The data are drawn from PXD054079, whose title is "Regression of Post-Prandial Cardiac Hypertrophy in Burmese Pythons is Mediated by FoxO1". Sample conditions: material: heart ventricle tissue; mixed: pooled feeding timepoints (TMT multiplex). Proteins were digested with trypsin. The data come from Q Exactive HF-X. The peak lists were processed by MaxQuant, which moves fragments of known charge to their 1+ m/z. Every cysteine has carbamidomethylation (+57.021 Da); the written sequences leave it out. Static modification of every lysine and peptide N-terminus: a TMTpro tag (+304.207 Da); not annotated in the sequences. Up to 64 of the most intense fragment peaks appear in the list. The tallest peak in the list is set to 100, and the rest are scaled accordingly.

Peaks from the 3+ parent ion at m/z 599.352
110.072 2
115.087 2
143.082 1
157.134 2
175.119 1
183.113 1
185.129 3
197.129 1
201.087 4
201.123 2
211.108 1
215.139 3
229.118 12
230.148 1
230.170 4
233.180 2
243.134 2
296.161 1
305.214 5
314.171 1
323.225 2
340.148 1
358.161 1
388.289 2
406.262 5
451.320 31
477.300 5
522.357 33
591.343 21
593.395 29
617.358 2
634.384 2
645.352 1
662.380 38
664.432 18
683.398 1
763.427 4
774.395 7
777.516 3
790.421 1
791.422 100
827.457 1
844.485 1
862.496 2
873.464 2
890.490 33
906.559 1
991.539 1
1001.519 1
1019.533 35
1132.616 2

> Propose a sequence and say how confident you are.
TANAEVELAAAK (prob. 0.99)

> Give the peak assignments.
115.09	internal-AA-CO
143.08	internal-AA
157.13	internal-LA-CO
185.13	internal-LA
201.09	internal-AE
201.12	internal-EV-CO
211.11	internal-EV-H2O
215.14	internal-EL-CO
229.12	internal-EV
243.13	internal-EL
296.16	internal-ELA-H2O
305.21	intact tag
314.17	internal-ELA
340.15	internal-EVE-H2O
358.16	internal-EVE
406.26	b1
451.32	y1
477.30	b2
522.36	y2
591.34	b3
593.40	y3
634.38	a4
645.35	b4-NH3
662.38	b4
664.43	y4
763.43	a5
774.40	b5-NH3
777.52	y5
791.42	b5
862.50	a6
873.46	b6-NH3
890.49	b6
906.56	y6
991.54	a7
1001.52	b7-H2O
1019.53	b7
1132.62	b8

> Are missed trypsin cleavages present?
Zero.

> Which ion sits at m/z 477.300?
It is b2 at m/z 477.300: the first 2 residues (TA), charge 1+.

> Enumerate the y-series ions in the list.
y1, y2, y3, y4, y5 and y6.

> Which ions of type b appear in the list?
b1, b2, b3, b4, b5, b6, b7 and b8.